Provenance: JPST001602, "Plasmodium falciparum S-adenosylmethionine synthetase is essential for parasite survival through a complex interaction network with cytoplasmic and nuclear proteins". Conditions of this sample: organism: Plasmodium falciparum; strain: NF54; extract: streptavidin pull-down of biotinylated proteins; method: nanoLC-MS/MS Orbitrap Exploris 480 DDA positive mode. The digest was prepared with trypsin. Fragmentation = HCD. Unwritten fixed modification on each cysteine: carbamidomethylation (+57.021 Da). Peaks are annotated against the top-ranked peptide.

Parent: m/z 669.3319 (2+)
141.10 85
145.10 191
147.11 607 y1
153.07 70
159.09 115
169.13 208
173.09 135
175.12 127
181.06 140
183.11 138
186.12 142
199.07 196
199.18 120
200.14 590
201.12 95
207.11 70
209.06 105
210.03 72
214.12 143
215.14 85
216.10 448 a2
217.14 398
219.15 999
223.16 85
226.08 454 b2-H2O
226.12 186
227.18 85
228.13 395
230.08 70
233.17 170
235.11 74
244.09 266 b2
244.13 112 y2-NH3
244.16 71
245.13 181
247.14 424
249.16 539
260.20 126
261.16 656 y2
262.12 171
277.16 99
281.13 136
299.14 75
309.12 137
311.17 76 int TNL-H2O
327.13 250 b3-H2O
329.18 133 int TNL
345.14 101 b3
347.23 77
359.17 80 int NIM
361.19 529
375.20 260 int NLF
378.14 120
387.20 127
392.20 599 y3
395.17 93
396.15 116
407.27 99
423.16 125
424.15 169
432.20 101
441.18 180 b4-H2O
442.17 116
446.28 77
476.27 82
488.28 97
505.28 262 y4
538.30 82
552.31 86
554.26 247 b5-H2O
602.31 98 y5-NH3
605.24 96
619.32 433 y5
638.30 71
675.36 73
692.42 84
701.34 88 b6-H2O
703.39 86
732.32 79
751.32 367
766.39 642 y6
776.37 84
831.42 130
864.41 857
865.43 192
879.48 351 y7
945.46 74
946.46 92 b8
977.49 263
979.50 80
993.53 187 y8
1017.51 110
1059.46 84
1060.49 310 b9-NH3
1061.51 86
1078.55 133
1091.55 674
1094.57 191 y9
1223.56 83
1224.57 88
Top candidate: ENTNLFNIMNK
Match confidence: high, 99%
Could also be: nothing close
Modified residues: none; Monoisotopic mass: 1336.6445 Da; Precursor mass error: +3.5 ppm; Explained intensity: 35%; Bond coverage: 9 of 10; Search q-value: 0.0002; Observed mass: 1336.649 Da; Residues the ladder does not order: E1-N2